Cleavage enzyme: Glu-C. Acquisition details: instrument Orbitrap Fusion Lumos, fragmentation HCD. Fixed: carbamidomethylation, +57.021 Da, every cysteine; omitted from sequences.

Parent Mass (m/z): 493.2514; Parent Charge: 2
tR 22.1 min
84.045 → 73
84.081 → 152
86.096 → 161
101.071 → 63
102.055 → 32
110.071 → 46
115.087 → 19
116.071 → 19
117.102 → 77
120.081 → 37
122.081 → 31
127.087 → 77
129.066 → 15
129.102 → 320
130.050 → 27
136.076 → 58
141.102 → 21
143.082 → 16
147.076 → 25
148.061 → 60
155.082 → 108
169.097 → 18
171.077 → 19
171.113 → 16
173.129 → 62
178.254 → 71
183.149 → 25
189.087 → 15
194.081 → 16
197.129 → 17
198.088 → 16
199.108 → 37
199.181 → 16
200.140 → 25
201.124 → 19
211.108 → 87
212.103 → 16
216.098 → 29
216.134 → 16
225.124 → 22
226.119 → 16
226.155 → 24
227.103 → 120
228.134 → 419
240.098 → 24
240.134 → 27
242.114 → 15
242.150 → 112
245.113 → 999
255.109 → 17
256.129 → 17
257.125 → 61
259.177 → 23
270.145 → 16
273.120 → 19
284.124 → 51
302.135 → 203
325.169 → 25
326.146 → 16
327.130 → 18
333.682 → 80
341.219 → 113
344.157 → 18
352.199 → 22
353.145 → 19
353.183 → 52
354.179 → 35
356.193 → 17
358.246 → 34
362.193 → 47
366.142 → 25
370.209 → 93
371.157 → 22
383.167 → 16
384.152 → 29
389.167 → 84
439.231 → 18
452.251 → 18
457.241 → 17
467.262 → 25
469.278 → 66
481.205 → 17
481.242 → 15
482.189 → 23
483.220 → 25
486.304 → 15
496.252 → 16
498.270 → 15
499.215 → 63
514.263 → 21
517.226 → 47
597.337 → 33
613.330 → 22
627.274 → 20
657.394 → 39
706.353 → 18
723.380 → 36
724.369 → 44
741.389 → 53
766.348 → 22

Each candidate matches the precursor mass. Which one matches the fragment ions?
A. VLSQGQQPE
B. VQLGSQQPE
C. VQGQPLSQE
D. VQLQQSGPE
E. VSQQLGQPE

(D)
Matching b and y ions: 4 for A, 6 for B, 2 for C, 10 for D and 4 for E.

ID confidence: 99%
Peak labels: 84.05: immonium E-H2O, 86.10: immonium L/I, 101.07: immonium Q, 102.06: immonium E, 127.09: internal GP-CO, 130.05: y1-H2O, 148.06: y1, 155.08: internal GP, 198.09: internal QS-H2O, 200.14: a2, 211.11: b2-NH3, 216.10: internal QS, 227.10: y2-H2O, 228.13: b2, 242.11: internal SGP, 242.15: internal QL, 245.11: y2, 255.11: internal QSG-H2O, 257.13: internal QQ, 273.12: internal QSG, 284.12: y3-H2O, 302.14: y3, 326.15: internal QQS-H2O, 341.22: b3, 344.16: internal QQS, 370.21: internal QLQ, 371.16: y4-H2O, 389.17: y4, 452.25: b4-NH3, 457.24: internal LQQS, 469.28: b4, 498.27: internal QLQQ, 499.22: y5-H2O, 517.23: y5, 597.34: b5, 627.27: y6-H2O, 723.38: b7-H2O, 724.37: b7-NH3, 741.39: b7